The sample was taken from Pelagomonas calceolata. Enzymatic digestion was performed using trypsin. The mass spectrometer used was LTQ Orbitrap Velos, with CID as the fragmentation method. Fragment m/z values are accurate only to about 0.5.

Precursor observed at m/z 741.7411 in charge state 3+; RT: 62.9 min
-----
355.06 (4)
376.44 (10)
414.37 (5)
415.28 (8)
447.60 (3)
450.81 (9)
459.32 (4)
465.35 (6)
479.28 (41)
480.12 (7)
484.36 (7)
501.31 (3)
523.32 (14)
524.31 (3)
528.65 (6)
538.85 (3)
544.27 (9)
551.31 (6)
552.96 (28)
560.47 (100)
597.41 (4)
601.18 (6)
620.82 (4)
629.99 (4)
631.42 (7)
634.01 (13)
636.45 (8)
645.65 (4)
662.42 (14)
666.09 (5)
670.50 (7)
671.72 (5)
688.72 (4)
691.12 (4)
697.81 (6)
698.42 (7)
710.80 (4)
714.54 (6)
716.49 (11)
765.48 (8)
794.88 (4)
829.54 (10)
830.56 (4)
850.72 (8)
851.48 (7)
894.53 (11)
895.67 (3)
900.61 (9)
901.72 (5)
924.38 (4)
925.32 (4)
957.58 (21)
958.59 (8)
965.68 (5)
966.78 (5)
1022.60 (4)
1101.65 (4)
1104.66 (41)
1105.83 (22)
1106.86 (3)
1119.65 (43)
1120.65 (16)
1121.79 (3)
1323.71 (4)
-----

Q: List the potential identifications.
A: [TMT6plex]-AISSGALAGFPGAEELM[Oxidation]K[TMT6plex]
Probability: 99%

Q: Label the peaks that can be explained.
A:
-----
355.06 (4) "none"
376.44 (10) "y1"
414.37 (5) "b2"
415.28 (8) "b7²⁺"
447.60 (3) "none"
450.81 (9) "b8²⁺"
459.32 (4) "none"
465.35 (6) "none"
479.28 (41) "b9²⁺"
480.12 (7) "none"
484.36 (7) "none"
501.31 (3) "b3"
523.32 (14) "y2"
524.31 (3) "y2+i"
528.65 (6) "none"
538.85 (3) "none"
544.27 (9) "none"
551.31 (6) "none"
552.96 (28) "b10²⁺"
560.47 (100) "y8²⁺"
597.41 (4) "none"
601.18 (6) "none"
620.82 (4) "none"
629.99 (4) "b12²⁺"
631.42 (7) "none"
634.01 (13) "y9²⁺"
636.45 (8) "y3"
645.65 (4) "none"
662.42 (14) "y10²⁺"
666.09 (5) "none"
670.50 (7) "none"
671.72 (5) "none"
688.72 (4) "none"
691.12 (4) "none"
697.81 (6) "y11²⁺"
698.42 (7) "none"
710.80 (4) "none"
714.54 (6) "none"
716.49 (11) "b6"
765.48 (8) "y4"
794.88 (4) "none"
829.54 (10) "b7"
830.56 (4) "b7+i"
850.72 (8) "none"
851.48 (7) "none"
894.53 (11) "y5"
895.67 (3) "y5+i"
900.61 (9) "b8"
901.72 (5) "b8+i"
924.38 (4) "none"
925.32 (4) "none"
957.58 (21) "b9"
958.59 (8) "b9+i"
965.68 (5) "y6"
966.78 (5) "none"
1022.60 (4) "y7"
1101.65 (4) "y8-H2O"
1104.66 (41) "b10"
1105.83 (22) "b10+i"
1106.86 (3) "none"
1119.65 (43) "y8"
1120.65 (16) "y8+i"
1121.79 (3) "none"
1323.71 (4) "y10"
-----

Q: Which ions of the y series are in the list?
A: y1, y2, y3, y4, y5, y6, y7, y8, y9, y10 and y11.

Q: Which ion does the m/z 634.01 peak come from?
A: m/z 634.01 is assigned as y9²⁺, that is, the last 9 residues (FPGAEELMK), charge 2+.

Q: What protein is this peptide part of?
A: ABC transporter domain-containing protein (PECAL_6P13960, A0A8J2X444), residues 157 to 174.